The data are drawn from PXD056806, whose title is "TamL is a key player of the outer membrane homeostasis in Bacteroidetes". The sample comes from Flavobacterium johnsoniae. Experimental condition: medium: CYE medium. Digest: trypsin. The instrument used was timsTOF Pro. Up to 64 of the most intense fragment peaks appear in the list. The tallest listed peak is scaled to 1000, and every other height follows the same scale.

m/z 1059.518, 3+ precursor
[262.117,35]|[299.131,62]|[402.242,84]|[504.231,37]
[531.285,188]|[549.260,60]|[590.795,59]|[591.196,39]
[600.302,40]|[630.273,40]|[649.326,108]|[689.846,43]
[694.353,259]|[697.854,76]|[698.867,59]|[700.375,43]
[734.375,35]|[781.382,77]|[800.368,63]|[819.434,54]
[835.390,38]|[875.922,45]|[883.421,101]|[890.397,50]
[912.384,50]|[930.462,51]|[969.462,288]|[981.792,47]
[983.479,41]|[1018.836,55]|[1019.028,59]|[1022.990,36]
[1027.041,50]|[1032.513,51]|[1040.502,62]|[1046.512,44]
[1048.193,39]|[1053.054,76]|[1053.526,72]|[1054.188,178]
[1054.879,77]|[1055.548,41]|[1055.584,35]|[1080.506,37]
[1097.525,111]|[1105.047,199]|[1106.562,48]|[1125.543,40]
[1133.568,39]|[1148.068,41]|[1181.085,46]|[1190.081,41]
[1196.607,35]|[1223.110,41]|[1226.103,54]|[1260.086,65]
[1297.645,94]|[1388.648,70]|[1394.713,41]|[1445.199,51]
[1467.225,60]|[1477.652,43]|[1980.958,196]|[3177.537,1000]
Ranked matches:
- NEITYIDKGVNFIAGDETVQSTSYEINR [99%]
Modified residues: none
Molecular formula: C138H214N36O50
Calculated monoisotopic mass: 3175.5310 Da
Cleavages seen: 15 of 27
Protein match: TonB-linked outer membrane protein, SusC/RagA family (SAMN05444388_101374, A0A1M5GE35)
Position in protein: 788-815
Species: Flavobacterium johnsoniae
Order not fixed by the main ion series: N1-E2, I3-I6, D7-V10, N11-F12, A14-D16, I26-R28
Identified fragments:
[262.117,35] <int. NF>|[299.131,62] <unassigned>|[402.242,84] <y3>|[504.231,37] <unassigned>
[531.285,188] <y4>|[549.260,60] <y9²⁺>|[590.795,59] <unassigned>|[591.196,39] <unassigned>
[600.302,40] <unassigned>|[630.273,40] <unassigned>|[649.326,108] <y11²⁺>|[689.846,43] <unassigned>
[694.353,259] <y5>|[697.854,76] <b12²⁺>|[698.867,59] <unassigned>|[700.375,43] <unassigned>
[734.375,35] <b6>|[781.382,77] <y6>|[800.368,63] <unassigned>|[819.434,54] <unassigned>
[835.390,38] <y15²⁺>|[875.922,45] <b16²⁺>|[883.421,101] <y16-NH3²⁺>|[890.397,50] <unassigned>
[912.384,50] <unassigned>|[930.462,51] <unassigned>|[969.462,288] <y8>|[981.792,47] <unassigned>
[983.479,41] <unassigned>|[1018.836,55] <unassigned>|[1019.028,59] <unassigned>|[1022.990,36] <unassigned>
[1027.041,50] <unassigned>|[1032.513,51] <unassigned>|[1040.502,62] <b19²⁺>|[1046.512,44] <unassigned>
[1048.193,39] <unassigned>|[1053.054,76] <unassigned>|[1053.526,72] <precursor-H2O³⁺>|[1054.188,178] <unassigned>
[1054.879,77] <unassigned>|[1055.548,41] <unassigned>|[1055.584,35] <unassigned>|[1080.506,37] <y9-NH3>
[1097.525,111] <y9>|[1105.047,199] <unassigned>|[1106.562,48] <unassigned>|[1125.543,40] <unassigned>
[1133.568,39] <b10>|[1148.068,41] <b21²⁺>|[1181.085,46] <unassigned>|[1190.081,41] <b22-NH3²⁺>
[1196.607,35] <y10>|[1223.110,41] <unassigned>|[1226.103,54] <unassigned>|[1260.086,65] <unassigned>
[1297.645,94] <y11>|[1388.648,70] <unassigned>|[1394.713,41] <b12>|[1445.199,51] <unassigned>
[1467.225,60] <y26²⁺>|[1477.652,43] <unassigned>|[1980.958,196] <b18>|[3177.537,1000] <unassigned>